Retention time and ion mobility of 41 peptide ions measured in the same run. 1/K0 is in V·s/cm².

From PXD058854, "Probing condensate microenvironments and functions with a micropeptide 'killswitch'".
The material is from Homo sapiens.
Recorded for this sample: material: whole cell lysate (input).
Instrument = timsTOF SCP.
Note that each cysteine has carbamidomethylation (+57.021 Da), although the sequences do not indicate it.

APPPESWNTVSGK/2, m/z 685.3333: 23.6 min, 1/K0 0.956
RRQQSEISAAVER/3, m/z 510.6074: 13.6 min, 1/K0 0.788
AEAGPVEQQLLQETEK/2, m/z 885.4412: 34.8 min, 1/K0 1.092
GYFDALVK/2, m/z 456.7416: 38.1 min, 1/K0 0.804
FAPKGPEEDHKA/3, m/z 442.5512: 11.6 min, 1/K0 0.727
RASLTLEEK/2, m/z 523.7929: 16.4 min, 1/K0 0.876
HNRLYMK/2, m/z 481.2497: 11.4 min, 1/K0 0.823
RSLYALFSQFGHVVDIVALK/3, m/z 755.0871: 61.4 min, 1/K0 1.063
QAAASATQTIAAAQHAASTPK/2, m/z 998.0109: 26.5 min, 1/K0 1.334
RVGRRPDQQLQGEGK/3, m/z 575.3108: 11.2 min, 1/K0 0.813
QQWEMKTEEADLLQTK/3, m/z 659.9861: 35.4 min, 1/K0 0.896
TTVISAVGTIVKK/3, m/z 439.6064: 34.6 min, 1/K0 0.777
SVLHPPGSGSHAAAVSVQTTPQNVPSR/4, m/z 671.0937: 25.3 min, 1/K0 0.987
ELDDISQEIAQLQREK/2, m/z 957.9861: 43.0 min, 1/K0 1.246
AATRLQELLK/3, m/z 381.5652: 29.5 min, 1/K0 0.737
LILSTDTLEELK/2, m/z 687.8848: 44.9 min, 1/K0 1.015
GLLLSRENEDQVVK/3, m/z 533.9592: 27.9 min, 1/K0 0.802
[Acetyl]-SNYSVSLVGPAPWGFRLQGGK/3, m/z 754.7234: 53.6 min, 1/K0 0.987
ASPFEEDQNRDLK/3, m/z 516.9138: 19.3 min, 1/K0 0.759
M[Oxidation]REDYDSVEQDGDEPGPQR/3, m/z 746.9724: 18.5 min, 1/K0 0.857
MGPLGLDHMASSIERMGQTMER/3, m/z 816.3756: 47.6 min, 1/K0 0.970
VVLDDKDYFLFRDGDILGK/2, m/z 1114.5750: 47.2 min, 1/K0 1.268
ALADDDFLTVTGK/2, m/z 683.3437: 39.3 min, 1/K0 0.976
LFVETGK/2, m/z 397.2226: 21.0 min, 1/K0 0.738
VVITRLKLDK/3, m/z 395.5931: 24.0 min, 1/K0 0.737
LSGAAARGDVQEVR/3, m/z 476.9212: 13.7 min, 1/K0 0.815
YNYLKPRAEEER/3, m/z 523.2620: 15.4 min, 1/K0 0.841
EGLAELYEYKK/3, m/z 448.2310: 29.8 min, 1/K0 0.730
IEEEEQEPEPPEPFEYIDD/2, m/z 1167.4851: 46.7 min, 1/K0 1.237
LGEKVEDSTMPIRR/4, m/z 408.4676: 20.5 min, 1/K0 0.767
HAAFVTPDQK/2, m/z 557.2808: 15.4 min, 1/K0 0.865
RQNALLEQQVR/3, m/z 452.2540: 18.8 min, 1/K0 0.761
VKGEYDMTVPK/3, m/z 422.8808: 20.4 min, 1/K0 0.760
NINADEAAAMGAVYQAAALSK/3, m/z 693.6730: 48.1 min, 1/K0 0.998
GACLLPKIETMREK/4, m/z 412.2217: 30.6 min, 1/K0 0.735
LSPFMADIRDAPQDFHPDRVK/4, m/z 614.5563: 38.9 min, 1/K0 0.898
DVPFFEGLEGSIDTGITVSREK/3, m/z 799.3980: 55.5 min, 1/K0 0.997
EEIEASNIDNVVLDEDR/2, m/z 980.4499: 39.0 min, 1/K0 1.133
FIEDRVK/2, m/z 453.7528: 15.2 min, 1/K0 0.812
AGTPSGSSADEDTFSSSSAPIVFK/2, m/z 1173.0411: 38.6 min, 1/K0 1.246
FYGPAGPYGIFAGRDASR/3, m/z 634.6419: 39.9 min, 1/K0 0.922